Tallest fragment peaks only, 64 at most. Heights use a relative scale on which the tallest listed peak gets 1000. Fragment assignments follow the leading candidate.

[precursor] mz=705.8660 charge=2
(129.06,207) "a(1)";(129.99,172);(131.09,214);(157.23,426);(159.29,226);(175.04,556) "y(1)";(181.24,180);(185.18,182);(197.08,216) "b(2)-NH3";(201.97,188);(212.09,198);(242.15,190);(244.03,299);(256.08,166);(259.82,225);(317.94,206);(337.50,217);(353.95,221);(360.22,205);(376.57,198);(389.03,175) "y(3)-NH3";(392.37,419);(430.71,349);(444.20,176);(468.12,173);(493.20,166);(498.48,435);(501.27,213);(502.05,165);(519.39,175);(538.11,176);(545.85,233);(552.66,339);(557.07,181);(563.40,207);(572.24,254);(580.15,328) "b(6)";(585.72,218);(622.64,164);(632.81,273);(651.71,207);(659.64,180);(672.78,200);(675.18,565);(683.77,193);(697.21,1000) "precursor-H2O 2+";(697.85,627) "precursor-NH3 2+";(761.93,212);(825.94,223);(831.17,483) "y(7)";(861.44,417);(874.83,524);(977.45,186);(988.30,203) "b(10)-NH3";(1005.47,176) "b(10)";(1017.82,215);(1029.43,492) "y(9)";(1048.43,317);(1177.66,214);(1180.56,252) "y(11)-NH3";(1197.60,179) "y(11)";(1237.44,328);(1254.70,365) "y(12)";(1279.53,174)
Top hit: RGPAPTPTVQAC(+57.02)R, probability 99%
Elemental formula: C58H99N21O18S; Error: -1.6 ppm; Matched intensity: 30%; Bond coverage: 6 of 12; Source protein: Dishevelled-binding antagonist of beta-catenin 3 (Dact3, M0R4J7); Protein positions: 494-506; Organism: Rattus norvegicus; Neutral mass: 1409.717 Da; Residues whose order the peaks leave open: P3-A4, P5-T6, P7-Q10, A11-C12

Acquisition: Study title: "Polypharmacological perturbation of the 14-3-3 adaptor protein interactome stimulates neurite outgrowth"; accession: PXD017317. Organism: Rattus norvegicus. Digest: trypsin. Mass spectrometer: Orbitrap Fusion. MS2 resolution: low (0.5 m/z tolerance).